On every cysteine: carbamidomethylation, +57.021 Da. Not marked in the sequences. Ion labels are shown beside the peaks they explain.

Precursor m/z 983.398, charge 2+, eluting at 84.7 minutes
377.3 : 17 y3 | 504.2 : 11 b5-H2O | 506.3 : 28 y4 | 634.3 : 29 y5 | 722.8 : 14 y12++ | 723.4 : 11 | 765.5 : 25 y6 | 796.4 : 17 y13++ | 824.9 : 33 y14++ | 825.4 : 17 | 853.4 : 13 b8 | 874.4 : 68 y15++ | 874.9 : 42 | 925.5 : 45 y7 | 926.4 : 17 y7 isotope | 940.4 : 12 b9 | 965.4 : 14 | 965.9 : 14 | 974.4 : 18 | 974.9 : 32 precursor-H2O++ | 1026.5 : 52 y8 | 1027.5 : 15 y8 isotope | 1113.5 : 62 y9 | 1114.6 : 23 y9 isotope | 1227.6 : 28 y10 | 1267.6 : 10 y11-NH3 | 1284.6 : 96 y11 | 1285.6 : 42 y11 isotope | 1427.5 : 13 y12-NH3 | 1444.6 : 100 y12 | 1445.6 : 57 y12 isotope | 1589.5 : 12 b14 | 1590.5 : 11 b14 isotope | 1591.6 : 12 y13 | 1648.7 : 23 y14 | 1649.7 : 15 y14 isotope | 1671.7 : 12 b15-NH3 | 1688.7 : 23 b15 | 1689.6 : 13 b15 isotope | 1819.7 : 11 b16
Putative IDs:
  MSVGFCGNSTCMQEVMK	99%
PTMs: only the fixed ones; Explained intensity: 89%; Cleavages seen: 15 of 16; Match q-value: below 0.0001

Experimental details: Taxonomy: Prymnesium parvum. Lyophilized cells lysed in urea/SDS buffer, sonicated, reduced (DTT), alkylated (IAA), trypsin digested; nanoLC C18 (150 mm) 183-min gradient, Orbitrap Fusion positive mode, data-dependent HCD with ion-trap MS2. Sample details: strain: 12B1; material: lyophilized cell pellet; extract: tryptic peptides (urea/SDS lysate). Peptides were produced with trypsin as the protease. Tandem mass spectra were obtained on Orbitrap Fusion by means of CID fragmentation. Fragment masses are of low resolution, good to about 0.5 m/z.